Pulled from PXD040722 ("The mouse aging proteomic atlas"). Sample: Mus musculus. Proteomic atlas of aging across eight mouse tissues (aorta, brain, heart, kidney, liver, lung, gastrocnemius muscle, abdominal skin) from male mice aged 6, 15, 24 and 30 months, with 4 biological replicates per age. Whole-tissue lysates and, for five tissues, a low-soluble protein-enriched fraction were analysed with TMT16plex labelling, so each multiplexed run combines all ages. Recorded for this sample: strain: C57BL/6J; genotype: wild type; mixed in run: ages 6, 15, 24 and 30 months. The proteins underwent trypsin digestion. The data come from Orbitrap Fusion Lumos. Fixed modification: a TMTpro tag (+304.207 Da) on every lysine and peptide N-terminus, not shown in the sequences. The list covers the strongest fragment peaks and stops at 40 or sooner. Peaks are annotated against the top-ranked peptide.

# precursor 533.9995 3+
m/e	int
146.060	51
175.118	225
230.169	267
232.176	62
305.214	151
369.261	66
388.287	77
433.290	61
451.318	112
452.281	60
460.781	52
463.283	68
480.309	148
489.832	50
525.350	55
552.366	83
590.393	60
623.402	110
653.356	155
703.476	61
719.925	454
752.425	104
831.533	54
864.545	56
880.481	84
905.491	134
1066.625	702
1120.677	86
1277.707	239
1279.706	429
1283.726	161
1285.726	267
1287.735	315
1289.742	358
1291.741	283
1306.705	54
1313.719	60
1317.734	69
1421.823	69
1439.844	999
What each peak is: y1 +R (175.118), b2 +GT (463.283), b3 +W[Trp->Kynurenin] (653.356), b4 +V (752.425), b5 +Q (880.481), y2-NH3 (590.393), y3-NH3 (703.476), y4-NH3 (831.533), y6-NH3 (1120.677), cleaved tag (305.214)
Sequences that fit:
#1 GTW[Trp->Kynurenin]VQLKR, probability 0.40
Measured neutral mass: 1598.977 Da